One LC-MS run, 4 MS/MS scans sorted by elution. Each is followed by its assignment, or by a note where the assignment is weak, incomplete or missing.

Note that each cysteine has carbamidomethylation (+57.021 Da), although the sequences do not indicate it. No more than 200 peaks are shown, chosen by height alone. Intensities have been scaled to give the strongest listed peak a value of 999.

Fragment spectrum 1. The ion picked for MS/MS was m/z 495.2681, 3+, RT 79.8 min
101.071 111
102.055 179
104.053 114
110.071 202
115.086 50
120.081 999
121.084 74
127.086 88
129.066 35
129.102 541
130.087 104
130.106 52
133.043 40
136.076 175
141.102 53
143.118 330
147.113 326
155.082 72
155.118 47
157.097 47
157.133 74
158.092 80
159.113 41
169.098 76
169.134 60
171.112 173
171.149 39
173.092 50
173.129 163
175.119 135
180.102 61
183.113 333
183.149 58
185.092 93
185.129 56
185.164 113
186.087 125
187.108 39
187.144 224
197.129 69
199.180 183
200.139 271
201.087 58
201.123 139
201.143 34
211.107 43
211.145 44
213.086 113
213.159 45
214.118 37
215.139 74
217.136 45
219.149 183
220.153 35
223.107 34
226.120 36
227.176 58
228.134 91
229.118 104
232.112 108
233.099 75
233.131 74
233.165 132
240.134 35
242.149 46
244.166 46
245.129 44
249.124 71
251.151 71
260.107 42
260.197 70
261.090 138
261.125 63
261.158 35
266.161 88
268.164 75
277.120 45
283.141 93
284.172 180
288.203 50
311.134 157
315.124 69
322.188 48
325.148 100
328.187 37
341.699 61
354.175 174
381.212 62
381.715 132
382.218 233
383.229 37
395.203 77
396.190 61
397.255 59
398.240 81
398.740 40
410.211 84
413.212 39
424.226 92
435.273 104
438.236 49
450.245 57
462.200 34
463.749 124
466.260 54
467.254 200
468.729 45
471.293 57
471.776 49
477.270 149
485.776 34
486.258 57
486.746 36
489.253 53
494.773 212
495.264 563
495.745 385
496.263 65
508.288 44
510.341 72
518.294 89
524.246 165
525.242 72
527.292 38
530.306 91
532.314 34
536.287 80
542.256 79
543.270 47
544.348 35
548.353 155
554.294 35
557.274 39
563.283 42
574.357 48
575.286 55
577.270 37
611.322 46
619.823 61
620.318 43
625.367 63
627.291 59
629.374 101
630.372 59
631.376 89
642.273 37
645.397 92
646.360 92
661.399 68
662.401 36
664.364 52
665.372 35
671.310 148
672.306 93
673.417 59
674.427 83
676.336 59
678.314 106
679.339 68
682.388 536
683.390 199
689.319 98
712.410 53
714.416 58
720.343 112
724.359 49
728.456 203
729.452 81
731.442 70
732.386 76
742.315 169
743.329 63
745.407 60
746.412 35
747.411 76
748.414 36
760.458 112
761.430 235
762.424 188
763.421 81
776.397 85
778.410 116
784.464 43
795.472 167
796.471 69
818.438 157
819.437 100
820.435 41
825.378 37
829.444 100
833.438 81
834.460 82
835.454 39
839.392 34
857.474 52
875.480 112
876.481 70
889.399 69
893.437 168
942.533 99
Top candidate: QVNAEFLGDLIHK, confident, 99%
Mass error: -0.4 ppm | Cleavages seen: 10 of 12
Annotated peaks: 101.07 a1+, 102.06 imm E, 110.07 imm H, 120.08 imm F, 121.08 imm F isotope, 129.10 y1-H2O+, 130.09 y1-NH3+, 130.11 y1-H2O+ isotope, 147.11 y1+, 200.14 a2+, 201.14 a2+ isotope, 211.11 b2-NH3+, 228.13 b2+, 266.16 y2-H2O+, 284.17 y2+, 325.15 b3-NH3+, 341.70 y6++, 395.20 b4-H2O+, 396.19 b4-NH3+, 397.26 y3+, 398.24 y7++, 398.74 y7++ isotope, 413.21 b4+, 462.20 internal NAEF, 471.78 y8++, 510.34 y4+, 524.25 b5-H2O+, 527.29 y9-H2O++, 542.26 b5+, 625.37 y5+, 671.31 b6-H2O+, 682.39 y6+, 683.39 y6+ isotope, 689.32 b6+, 795.47 y7+, 796.47 y7+ isotope, 942.53 y8+

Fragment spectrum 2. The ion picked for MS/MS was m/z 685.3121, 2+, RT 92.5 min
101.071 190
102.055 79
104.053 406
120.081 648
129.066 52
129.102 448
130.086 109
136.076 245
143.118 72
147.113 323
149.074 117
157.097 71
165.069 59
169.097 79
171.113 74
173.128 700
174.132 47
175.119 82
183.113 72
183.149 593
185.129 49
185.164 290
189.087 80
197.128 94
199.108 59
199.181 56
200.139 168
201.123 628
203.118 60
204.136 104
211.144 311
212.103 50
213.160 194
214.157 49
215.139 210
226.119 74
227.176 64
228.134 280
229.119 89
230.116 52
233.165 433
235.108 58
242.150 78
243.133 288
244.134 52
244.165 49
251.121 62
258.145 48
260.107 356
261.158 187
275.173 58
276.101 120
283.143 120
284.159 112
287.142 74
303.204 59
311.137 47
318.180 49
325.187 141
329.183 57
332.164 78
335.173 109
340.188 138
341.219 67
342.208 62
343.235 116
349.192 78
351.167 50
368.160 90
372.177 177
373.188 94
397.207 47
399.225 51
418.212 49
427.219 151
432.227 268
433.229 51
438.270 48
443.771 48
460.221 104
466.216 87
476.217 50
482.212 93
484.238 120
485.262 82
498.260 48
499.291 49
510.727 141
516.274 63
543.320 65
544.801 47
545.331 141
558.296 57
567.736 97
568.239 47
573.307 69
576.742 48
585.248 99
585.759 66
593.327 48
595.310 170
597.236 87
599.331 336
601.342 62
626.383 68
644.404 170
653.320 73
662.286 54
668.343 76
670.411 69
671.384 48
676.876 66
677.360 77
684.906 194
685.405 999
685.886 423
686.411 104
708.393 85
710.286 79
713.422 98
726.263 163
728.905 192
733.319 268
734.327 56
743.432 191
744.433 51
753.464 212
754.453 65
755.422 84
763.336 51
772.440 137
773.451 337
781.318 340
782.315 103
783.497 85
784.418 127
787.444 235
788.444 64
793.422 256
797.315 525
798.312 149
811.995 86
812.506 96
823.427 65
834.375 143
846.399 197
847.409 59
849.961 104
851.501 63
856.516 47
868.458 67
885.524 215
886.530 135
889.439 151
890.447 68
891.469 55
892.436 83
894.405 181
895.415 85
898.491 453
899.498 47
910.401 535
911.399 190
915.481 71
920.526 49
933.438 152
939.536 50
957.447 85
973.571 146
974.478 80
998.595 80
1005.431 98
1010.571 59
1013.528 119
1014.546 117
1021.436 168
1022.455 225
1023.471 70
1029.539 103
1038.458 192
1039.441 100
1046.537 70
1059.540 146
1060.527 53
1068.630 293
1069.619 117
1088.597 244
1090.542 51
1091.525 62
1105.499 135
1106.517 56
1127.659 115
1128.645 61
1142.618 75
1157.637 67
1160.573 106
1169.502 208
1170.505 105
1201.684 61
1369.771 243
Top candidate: SLMQLAEDM[+15.9949]GMK, probable, 95% / SLMQLAEDMGM[+15.9949]K, unlikely, 5%
Positional isomers that this scan does not fully resolve.
Mass error: +0.7 ppm | Cleavages seen: 8 of 11
Annotated peaks (first sequence): 101.07 imm Q, 102.06 imm E, 104.05 imm M, 129.10 y1-H2O+, 130.09 y1-NH3+, 147.11 y1+, 173.13 a2+, 174.13 a2+ isotope, 183.11 b2-H2O+, 201.12 b2+, 332.16 b3+, 335.17 y3+, 373.19 internal LMQ, 418.21 y4-CH4SO+, 432.23 a4+, 433.23 a4+ isotope, 460.22 b4+, 482.21 y4+, 510.73 y9-H2O++, 573.31 b5+, 576.74 y10-NH3++, 585.25 y10++, 597.24 y5+, 733.32 y7-CH4SO+, 734.33 y7-CH4SO+ isotope, 797.32 y7+, 798.31 y7+ isotope, 846.40 y8-CH4SO+, 847.41 y8-CH4SO+ isotope, 910.40 y8+, 911.40 y8+ isotope, 1021.44 y9-NH3+, 1038.46 y9+, 1105.50 y10-CH4SO+, 1169.50 y10+, 1170.51 y10+ isotope
Likely interfering peptide: IFPIESPAIDSIEVNKVGK (3+, m/z 686.05): 204.14 y2+, 261.16 b2+, 303.20 y3+, 644.40 y6+, 773.45 y7+, 784.42 b7+, 886.53 y8+, 973.57 y9+, 1088.60 y10+, 1201.68 y11+, 1369.77 y13+

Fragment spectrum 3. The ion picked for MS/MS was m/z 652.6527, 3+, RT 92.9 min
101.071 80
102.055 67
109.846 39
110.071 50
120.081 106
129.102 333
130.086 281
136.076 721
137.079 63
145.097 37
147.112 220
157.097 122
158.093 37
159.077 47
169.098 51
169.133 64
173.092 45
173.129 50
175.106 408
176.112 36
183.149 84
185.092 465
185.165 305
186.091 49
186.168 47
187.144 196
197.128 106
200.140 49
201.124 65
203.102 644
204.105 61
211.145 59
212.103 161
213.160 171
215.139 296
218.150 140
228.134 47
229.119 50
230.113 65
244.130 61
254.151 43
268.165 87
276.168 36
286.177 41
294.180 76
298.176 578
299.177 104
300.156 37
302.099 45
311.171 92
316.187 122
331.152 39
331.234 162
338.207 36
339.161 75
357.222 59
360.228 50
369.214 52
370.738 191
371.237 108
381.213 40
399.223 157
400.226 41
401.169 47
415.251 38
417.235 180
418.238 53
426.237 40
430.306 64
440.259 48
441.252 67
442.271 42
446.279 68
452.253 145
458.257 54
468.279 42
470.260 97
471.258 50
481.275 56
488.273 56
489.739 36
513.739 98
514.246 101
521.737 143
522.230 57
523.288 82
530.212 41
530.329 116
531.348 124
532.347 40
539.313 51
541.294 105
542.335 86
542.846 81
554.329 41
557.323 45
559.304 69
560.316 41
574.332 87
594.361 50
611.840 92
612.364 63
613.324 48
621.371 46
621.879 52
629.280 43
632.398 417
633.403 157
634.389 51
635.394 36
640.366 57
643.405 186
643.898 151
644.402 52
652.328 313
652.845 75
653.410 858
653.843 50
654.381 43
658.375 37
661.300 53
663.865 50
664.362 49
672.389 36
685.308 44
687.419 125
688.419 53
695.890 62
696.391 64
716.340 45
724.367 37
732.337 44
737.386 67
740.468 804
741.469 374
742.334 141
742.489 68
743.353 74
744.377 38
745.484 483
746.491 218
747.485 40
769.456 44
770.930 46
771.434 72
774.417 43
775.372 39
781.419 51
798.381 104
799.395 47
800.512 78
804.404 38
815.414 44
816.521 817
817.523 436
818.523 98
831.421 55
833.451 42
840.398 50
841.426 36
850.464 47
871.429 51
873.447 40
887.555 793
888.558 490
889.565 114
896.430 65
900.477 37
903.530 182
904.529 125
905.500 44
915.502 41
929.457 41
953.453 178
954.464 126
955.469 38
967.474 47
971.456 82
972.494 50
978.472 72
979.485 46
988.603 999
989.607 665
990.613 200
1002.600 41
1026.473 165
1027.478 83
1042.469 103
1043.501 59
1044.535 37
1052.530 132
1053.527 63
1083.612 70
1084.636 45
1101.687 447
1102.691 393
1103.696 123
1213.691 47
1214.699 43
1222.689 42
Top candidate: NATVQM[+15.9949]AVVPMLCGSSFK, likely, 80% / NATVQMAVVPM[+15.9949]LCGSSFK, unlikely, 10%
Positional isomers that this scan does not fully resolve.
Annotated peaks (first sequence): 101.07 imm Q, 120.08 imm F, 129.10 y1-H2O+, 130.09 y1-NH3+, 147.11 y1+, 158.09 a2+, 276.17 y2-H2O+, 294.18 y2+, 381.21 y3+, 513.74 y9++, 514.25 y9++ isotope, 661.30 b6+, 732.34 b7+, 798.38 y7+, 978.47 parent++, 1026.47 y9+, 1027.48 y9+ isotope
Likely interfering peptide: TTLTAAITTVLAK (2+, m/z 652.39): 203.10 b2+, 218.15 y2+, 316.19 b3+, 331.23 y3+, 417.24 b4+, 488.27 b5+, 531.35 y5+, 559.30 b6+, 632.40 y6+, 672.39 b7+, 745.48 y7+, 816.52 y8+, 887.56 y9+, 988.60 y10+, 1101.69 y11+

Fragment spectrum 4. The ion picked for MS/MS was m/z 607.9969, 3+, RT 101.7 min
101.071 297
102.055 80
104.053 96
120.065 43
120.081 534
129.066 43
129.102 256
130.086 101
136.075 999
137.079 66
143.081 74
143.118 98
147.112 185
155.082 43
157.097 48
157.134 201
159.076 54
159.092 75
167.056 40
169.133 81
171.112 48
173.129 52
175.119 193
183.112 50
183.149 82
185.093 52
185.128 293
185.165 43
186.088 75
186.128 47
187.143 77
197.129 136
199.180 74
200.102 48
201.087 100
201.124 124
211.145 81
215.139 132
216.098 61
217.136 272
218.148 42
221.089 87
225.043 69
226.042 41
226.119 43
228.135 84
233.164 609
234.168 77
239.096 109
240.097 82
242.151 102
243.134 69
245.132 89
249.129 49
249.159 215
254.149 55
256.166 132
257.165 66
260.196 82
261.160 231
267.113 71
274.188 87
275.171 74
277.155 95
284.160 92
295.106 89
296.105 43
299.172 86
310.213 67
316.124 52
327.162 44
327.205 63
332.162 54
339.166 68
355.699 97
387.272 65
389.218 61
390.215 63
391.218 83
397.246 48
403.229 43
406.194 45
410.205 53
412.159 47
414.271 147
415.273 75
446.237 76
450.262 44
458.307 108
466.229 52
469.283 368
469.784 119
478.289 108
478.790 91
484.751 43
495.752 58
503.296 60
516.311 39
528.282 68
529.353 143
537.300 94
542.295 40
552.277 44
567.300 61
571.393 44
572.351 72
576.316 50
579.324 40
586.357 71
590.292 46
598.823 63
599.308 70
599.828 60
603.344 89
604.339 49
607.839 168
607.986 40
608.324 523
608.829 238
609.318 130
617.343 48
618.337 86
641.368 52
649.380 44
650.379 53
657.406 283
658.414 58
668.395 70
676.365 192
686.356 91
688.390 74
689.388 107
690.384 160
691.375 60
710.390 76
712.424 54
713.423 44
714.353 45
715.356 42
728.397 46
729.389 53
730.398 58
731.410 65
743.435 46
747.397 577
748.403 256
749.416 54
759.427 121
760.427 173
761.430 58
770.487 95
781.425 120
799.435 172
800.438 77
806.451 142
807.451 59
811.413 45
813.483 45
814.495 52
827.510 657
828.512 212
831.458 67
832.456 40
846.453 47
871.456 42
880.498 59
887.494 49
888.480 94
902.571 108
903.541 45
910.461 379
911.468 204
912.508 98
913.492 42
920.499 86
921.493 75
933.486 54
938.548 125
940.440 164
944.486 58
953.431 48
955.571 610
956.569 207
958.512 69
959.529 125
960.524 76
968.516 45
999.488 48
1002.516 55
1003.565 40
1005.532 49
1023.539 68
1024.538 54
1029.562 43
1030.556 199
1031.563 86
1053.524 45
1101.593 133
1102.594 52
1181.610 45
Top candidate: MLSPVLSALYGSSLQQK, confident, 98%
Mass error: -1.0 ppm | Cleavages seen: 13 of 16
Annotated peaks: 101.07 imm Q, 104.05 imm M, 129.10 y1-H2O+, 130.09 y1-NH3+, 136.08 imm Y, 137.08 imm Y isotope, 147.11 y1+, 217.14 a2+, 245.13 b2+, 275.17 y2+, 284.16 internal SPV, 310.21 internal PVL, 332.16 b3+, 397.25 internal LSPV, 403.23 y3+, 516.31 y4+, 528.28 b5+, 603.34 y5+, 641.37 b6+, 710.39 b7-H2O+, 728.40 b7+, 729.39 y7-H2O+, 747.40 y7+, 748.40 y7+ isotope, 781.43 b8-H2O+, 799.44 b8+, 800.44 b8+ isotope, 910.46 y8+, 911.47 y8+ isotope, 1005.53 y9-H2O+, 1023.54 y9+, 1024.54 y9+ isotope, 1181.61 y11+
Likely interfering peptide: FIQGLQAALVR (2+, m/z 608.36): 175.12 y1+, 261.16 b2+, 274.19 y2+, 387.27 y3+, 389.22 b3+, 446.24 b4+, 458.31 y4+, 657.41 y6+, 770.49 y7+, 827.51 y8+, 955.57 y9+

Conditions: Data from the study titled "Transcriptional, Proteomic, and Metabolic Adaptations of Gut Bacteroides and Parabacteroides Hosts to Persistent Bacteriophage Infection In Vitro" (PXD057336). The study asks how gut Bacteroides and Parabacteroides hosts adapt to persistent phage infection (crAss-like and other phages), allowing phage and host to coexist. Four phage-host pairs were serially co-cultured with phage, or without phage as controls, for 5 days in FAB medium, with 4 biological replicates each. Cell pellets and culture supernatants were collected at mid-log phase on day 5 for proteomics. Cleavage enzyme: trypsin. Instrument = Orbitrap Exploris 480; fragmentation = HCD.